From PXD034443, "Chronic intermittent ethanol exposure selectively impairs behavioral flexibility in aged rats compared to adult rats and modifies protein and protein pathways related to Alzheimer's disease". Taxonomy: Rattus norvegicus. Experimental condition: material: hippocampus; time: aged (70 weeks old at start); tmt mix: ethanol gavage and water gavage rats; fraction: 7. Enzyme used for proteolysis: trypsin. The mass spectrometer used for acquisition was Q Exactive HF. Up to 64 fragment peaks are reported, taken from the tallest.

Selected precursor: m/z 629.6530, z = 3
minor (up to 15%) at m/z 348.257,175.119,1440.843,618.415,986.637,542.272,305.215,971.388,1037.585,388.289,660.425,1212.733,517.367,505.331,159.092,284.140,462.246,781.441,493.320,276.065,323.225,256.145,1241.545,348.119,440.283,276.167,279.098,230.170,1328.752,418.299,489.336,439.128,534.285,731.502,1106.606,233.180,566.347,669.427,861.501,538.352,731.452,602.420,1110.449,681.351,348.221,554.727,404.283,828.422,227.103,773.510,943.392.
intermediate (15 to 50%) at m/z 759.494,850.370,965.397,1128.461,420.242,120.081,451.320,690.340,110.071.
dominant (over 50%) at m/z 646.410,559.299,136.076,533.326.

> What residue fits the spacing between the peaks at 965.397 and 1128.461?
A residue mass of 163.063, that of tyrosine (Y), matches the observed gap of 163.064.

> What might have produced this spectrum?
[+304.2071]-DLLLYDC[+57.0215]MPWTR [99%]

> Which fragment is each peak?
imm. Y (136.076), imm. W (159.092), y1 (175.119), internal PW-CO (256.145), internal DC[+57.0215] (276.065), y2 (276.167), internal YD (279.098), internal PW (284.140), intact tag (305.215), b1 (420.242), internal YDC[+57.0215] (439.128), y3 (462.246), a2 (505.331), b2 (533.326), y4-NH3 (542.272), y4 (559.299), a3 (618.415), b3 (646.410), y5 (690.340), a4 (731.502), b4 (759.494), y6 (850.370), y7 (965.397), b6 (1037.585), y8-H2O (1110.449), y8 (1128.461), y9 (1241.545)

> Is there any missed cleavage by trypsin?
No.

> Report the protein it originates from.
Beta-2-syntrophin (Sntb2, D3ZMX6), residues 381 to 392; number of other genes with the same peptide: 1.

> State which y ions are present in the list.
y1, y2, y3, y4, y5, y6, y7, y8 and y9.

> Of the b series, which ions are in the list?
b1, b2, b3, b4 and b6.